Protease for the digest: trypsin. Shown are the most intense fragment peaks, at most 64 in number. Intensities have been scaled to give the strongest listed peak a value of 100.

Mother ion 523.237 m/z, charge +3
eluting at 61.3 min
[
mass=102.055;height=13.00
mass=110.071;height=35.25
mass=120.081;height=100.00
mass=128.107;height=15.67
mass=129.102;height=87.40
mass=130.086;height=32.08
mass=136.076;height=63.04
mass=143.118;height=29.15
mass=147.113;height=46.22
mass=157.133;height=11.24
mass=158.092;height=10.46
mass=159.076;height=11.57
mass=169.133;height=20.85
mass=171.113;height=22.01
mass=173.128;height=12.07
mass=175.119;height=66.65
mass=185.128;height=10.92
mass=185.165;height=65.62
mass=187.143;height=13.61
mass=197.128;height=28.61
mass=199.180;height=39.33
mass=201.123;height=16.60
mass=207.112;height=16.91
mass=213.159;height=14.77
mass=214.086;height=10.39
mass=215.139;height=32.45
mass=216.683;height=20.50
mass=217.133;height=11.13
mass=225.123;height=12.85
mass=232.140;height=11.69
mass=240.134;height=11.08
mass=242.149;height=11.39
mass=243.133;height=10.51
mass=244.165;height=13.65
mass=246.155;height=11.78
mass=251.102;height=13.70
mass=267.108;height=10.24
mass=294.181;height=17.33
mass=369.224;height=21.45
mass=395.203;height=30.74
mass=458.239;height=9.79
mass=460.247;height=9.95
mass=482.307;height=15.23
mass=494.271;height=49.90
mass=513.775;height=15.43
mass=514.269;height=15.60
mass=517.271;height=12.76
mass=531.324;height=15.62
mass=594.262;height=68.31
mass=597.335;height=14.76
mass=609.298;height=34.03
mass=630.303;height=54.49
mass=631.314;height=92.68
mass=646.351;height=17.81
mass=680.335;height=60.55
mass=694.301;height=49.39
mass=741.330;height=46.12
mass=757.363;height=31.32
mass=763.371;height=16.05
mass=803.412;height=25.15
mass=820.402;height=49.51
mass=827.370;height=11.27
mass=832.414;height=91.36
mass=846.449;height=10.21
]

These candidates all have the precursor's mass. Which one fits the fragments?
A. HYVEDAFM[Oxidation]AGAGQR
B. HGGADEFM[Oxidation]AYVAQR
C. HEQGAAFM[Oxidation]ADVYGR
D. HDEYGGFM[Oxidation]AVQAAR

Candidate C.

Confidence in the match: secure
Matched peaks:
  175.119 y1
  232.140 y2
  395.203 y3
  494.271 y4
  609.298 y5
  680.335 y6
  827.370 y7
  267.108 b2
  594.262 b6
  741.330 b7
  158.092 y1-NH3
  763.371 y7-CH4SO
  102.055 Imm-E
  110.071 Imm-H
  120.081 Imm-F
  136.076 Imm-Y